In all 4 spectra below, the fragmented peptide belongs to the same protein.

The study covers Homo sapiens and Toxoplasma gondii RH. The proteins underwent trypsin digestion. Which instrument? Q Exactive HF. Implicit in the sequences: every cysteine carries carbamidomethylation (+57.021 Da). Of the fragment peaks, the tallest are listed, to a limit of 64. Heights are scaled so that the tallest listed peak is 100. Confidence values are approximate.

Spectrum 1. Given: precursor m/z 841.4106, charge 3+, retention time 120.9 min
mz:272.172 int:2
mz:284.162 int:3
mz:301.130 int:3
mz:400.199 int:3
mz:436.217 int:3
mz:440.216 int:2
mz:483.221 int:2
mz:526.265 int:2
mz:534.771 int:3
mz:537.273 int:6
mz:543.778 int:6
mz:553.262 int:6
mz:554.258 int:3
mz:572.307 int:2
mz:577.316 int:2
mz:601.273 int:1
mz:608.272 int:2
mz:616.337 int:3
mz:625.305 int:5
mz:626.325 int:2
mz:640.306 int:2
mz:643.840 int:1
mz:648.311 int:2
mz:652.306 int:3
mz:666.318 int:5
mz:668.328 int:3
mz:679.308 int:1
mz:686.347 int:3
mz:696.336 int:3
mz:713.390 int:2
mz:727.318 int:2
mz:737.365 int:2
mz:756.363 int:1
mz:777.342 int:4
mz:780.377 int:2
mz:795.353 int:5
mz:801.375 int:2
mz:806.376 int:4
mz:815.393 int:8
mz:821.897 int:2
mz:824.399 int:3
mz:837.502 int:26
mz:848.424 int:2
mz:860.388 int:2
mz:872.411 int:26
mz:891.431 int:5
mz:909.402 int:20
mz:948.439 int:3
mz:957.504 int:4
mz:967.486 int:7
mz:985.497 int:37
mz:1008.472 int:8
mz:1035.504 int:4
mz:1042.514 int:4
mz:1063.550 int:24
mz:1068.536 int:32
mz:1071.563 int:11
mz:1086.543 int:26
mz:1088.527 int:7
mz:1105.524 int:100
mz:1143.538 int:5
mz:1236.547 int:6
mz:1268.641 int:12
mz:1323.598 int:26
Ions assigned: 436.217: y4, 537.273: y5, 666.318: y6, 795.353: y7, 909.402: y8, 1008.472: y9, 1105.524: y10, 553.262: y10++, 1236.547: y11, 1323.598: y12, 572.307: b6, 686.347: b7, 815.393: b8, 872.411: b9, 985.497: b10, 1086.543: b11, 543.778: b11++, 643.840: b13++, 648.311: y6-H2O, 777.342: y7-H2O, 668.328: b7-H2O, 967.486: b10-H2O, 1068.536: b11-H2O, 534.771: b11-H2O++, 1268.641: b13-H2O, 1035.504: b20-NH3++, 957.504: a10, 440.216: PVNE internal
Suggested sequence: KGAESVNEGLTISMPVNEETGMTK
Confidence: 99%
Other candidates: n/a

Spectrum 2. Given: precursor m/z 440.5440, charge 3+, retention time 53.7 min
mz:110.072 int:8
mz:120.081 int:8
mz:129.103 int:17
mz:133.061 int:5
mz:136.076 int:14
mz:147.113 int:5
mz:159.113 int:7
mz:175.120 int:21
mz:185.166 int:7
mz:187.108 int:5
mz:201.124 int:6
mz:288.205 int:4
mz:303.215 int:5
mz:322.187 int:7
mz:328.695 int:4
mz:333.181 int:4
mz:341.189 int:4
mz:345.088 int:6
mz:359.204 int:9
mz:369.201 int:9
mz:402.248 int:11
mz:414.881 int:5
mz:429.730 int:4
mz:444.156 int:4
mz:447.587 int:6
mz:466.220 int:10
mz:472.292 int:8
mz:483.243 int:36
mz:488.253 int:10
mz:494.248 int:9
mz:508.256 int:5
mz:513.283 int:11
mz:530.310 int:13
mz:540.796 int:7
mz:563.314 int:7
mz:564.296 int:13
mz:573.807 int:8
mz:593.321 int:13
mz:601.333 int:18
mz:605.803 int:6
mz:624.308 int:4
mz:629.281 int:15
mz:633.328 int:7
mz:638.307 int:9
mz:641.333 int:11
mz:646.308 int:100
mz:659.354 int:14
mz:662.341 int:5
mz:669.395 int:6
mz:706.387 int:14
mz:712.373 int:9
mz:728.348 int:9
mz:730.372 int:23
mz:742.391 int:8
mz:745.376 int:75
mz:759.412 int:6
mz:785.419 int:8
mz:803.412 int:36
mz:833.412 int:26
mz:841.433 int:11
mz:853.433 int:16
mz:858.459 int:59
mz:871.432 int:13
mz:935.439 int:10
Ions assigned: 175.120: y1, 369.201: y3, 483.243: y4, 646.308: y5, 745.376: y6, 858.459: y7, 429.730: y7++, 466.220: y4-NH3, 629.281: y5-NH3, 728.348: y6-NH3, 841.433: y7-NH3, 345.088: b3-H2O, 444.156: b4-H2O, 159.113: SV-CO internal, 187.108: SV internal, 110.072: imm. H, 136.076: imm. Y
Suggested sequence: DCSVLVYNGHR
Confidence: 99%
Other candidates: n/a

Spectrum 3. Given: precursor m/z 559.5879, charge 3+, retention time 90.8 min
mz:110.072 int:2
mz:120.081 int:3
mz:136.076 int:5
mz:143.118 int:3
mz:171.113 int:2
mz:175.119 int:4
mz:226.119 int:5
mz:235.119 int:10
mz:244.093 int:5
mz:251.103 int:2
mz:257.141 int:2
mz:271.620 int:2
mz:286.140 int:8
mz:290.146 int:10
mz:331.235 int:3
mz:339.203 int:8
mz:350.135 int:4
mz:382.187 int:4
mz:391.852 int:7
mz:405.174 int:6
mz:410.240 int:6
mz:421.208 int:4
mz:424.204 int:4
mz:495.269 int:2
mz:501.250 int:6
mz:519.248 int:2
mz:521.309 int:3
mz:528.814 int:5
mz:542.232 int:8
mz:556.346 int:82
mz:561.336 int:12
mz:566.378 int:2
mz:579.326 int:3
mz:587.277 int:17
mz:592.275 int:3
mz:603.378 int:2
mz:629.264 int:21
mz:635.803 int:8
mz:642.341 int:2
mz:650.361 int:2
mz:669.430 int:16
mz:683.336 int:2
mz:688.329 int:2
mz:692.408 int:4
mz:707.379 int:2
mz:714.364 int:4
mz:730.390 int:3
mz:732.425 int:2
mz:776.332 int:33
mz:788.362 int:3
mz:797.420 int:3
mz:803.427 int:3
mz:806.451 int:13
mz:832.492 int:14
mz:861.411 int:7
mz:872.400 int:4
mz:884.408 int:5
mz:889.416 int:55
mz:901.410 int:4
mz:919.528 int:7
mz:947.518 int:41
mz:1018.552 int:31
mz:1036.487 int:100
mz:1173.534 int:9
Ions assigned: 175.119: y1, 290.146: y2, 405.174: y3, 542.232: y4, 271.620: y4++, 629.264: y5, 776.332: y6, 889.416: y7, 1036.487: y8, 1173.534: y9, 587.277: y9++, 635.803: y10++, 244.093: b3, 235.119: PH internal, 350.135: GEY internal, 382.187: PHF internal, 495.269: PHFL internal, 642.341: PHFLF internal, 110.072: imm. H, 120.081: imm. F, 136.076: imm. Y
Suggested sequence: GGEYPHFLFSHDDR
Confidence: 99%
Other candidates: n/a

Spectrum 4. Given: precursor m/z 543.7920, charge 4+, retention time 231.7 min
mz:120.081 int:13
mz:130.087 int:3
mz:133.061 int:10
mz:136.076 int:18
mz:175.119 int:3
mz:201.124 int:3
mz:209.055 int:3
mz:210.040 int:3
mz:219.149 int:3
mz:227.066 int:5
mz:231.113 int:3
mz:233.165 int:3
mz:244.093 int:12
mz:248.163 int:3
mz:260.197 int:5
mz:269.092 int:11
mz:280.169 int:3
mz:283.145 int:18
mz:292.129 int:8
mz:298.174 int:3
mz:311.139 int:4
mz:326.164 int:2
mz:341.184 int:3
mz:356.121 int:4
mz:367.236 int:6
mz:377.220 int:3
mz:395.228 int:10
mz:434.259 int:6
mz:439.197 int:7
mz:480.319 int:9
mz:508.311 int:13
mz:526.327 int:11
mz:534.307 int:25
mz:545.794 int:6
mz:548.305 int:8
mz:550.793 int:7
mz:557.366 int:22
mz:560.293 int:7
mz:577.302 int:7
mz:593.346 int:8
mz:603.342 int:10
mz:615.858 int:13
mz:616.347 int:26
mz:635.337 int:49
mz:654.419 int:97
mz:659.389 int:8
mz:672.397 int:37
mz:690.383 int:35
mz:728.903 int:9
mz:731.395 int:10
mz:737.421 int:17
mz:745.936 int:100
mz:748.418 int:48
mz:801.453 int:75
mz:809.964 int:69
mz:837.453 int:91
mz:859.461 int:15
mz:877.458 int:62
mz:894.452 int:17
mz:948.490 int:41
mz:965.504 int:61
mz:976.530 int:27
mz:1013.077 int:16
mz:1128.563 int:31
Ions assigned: 260.197: y2, 557.366: y5, 654.419: y6, 615.858: y10++, 672.397: y11++, 745.936: y12++, 809.964: y13++, 244.093: b2, 130.087: y1-NH3, 737.421: y12-NH3++, 801.453: y13-NH3++, 227.066: b2-NH3, 298.174: PSL internal, 395.228: PPSL internal, 439.197: QFY internal, 508.311: PPSLL internal, 577.302: WRPH internal, 603.342: FLWR internal, 120.081: imm. F, 136.076: imm. Y
Suggested sequence: DQFYQFLWRPHPPSLLK
Confidence: 99%
Other candidates: n/a

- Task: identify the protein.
  Eukaryotic translation initiation factor 3 subunit B (BN1205_053270, B9PYW7, Toxoplasma gondii).

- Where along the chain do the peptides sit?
  KGAESVNEGLTISMPVNEETGMTK (91-114), DCSVLVYNGHR (209-219), GGEYPHFLFSHDDR (320-333), DQFYQFLWRPHPPSLLK (644-660).

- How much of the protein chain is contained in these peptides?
  The sequence coverage is 66 of 756 residues, equal to 9%.